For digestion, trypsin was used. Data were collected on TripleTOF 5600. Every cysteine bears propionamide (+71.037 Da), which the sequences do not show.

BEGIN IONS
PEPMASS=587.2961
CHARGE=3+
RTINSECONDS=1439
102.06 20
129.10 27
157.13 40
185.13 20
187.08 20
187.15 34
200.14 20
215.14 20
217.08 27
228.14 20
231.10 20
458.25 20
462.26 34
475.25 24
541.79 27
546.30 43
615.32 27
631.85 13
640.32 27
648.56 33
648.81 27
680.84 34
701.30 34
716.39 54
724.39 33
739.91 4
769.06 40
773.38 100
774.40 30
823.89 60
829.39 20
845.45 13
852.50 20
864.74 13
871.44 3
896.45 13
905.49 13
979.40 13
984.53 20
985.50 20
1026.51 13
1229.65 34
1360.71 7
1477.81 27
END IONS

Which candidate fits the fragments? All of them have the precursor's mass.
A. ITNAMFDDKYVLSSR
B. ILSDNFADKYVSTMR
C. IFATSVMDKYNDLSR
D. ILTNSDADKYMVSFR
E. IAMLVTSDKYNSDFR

Option A. Matching the b and y ions to the spectrum gives 8 for A, 1 for B, 1 for C, 1 for D and 1 for E.

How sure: 0.99
Fragment ions:
y4	462.26
y6	724.39
y7	852.50
y9²⁺	541.79
y10²⁺	615.32
y11²⁺	680.84
y13²⁺	773.38
y14²⁺	823.89
b2	215.14
y8-H2O²⁺	475.25
a2	187.15